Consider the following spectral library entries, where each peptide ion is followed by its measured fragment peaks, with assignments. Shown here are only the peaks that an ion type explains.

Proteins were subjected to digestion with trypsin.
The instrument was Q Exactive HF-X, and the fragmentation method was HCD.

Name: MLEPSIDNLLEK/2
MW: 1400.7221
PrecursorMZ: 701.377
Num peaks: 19
102.057 183 E immonium
104.055 116 M immonium
129.104 223 y1-H2O+
130.088 106 y1-NH3+
147.115 229 y1+
217.140 999 a2+
245.135 567 b2+
258.147 89 y2-H2O+
276.160 103 y2+
343.165 125 int IDN
374.179 176 b3+
456.251 88 int IDNL
514.792 343 y9++
616.376 89 y5+
731.404 194 y6+
844.491 83 y7+
931.523 126 y8+
1028.575 746 y9+
1157.612 193 y10+
Probability: 0.99

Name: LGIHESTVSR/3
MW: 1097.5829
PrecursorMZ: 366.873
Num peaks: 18
102.057 64 E immonium
110.073 491 H immonium
143.120 223 a2+
171.115 70 b2+
175.122 329 y1+
262.155 198 y2+
308.175 240 int GIH
361.224 138 y3+
399.203 108 y7-H2O++
408.209 999 y7++
437.221 106 int GIHE
462.273 126 y4+
464.753 70 y8++
484.255 97 y9-H2O++
493.263 377 y9++
549.307 402 y5+
678.350 500 y6+
815.413 162 y7+
Probability: 0.99